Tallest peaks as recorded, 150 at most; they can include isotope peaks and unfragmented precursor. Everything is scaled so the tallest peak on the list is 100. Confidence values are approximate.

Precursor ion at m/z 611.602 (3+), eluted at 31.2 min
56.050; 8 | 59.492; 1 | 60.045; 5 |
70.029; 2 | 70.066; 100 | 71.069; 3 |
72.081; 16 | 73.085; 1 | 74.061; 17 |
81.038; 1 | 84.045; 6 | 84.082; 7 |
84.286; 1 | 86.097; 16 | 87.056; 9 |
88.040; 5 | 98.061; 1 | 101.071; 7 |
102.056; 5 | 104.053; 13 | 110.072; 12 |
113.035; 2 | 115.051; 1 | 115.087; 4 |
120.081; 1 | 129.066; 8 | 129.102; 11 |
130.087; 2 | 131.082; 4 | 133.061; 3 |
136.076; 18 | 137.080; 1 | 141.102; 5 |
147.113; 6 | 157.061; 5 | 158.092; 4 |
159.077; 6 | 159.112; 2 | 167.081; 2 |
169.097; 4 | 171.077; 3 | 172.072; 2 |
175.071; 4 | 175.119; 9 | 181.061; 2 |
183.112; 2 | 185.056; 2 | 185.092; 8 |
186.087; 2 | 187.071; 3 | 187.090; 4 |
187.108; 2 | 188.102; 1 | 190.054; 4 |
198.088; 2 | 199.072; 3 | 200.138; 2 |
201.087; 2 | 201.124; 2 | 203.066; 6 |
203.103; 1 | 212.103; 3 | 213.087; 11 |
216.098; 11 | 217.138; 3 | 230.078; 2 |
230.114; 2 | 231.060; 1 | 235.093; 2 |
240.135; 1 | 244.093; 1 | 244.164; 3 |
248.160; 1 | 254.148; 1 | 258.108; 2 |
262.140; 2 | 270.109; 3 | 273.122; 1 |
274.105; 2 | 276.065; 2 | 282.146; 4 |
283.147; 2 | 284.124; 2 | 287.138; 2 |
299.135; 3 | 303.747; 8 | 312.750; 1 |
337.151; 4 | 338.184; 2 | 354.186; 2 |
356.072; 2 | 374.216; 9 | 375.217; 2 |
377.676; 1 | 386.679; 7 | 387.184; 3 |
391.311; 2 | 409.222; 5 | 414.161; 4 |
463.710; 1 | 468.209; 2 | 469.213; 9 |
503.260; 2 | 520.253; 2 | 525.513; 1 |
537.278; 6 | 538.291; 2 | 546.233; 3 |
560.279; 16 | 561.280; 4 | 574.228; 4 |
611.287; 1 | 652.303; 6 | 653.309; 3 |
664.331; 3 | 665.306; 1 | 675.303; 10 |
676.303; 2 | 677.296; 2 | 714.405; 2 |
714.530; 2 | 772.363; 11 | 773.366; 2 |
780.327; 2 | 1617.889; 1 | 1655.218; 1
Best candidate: SDAYHMTSPAPDGEGAAR (confidence 99%)
Modifications: none; Chemical formula: C75H113N23O29S; Calculated mass: 1831.7795 Da; Intensity explained: 57%; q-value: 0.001; Neutral mass: 1831.784 Da; Cleavage: one end was not made by the enzyme; Order not shown by the fragments: S1-D2, Y4-H5, M6-A10, G15-A17
Annotated peaks: 60.05 a1, 70.07 imm. P, 71.07 imm. P iso1, 74.06 imm. T, 84.05 imm. E-H2O, 88.04 imm. D, 101.07 int GA-CO, 102.06 imm. E, 104.05 imm. M, 110.07 imm. H, 129.07 int GA, 136.08 imm. Y, 137.08 imm. Y iso1, 141.10 int PA-CO, 158.09 y1-NH3, 159.08 int DA-CO, 167.08 int SP-H2O, 169.10 int PA, 175.07 a2, 175.12 y1, 185.06 b2-H2O, 185.09 int SP, 187.07 int DA, 203.07 b2, 213.09 int PD, 244.09 int GEG, 258.11 int EGA, 270.11 int PDG, 274.11 b3, 284.12 int APD, 374.22 y4, 375.22 y4 iso1, 377.68 y8-H2O^2, 386.68 y8^2, 387.18 y8^2 iso1, 503.26 y5, 546.23 a5, 560.28 y6, 561.28 y6 iso1, 574.23 b5, 675.30 y7, 676.30 y7 iso1, 772.36 y8, 773.37 y8 iso1

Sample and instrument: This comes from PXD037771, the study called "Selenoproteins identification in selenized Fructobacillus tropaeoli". This one is from Fructobacillus tropaeoli. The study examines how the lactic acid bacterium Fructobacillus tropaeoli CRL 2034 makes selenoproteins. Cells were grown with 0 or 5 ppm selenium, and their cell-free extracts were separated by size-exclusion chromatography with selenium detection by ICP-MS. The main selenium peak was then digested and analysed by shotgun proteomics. Proteolysis was carried out with trypsin. Which instrument and fragmentation? Q Exactive HF and HCD.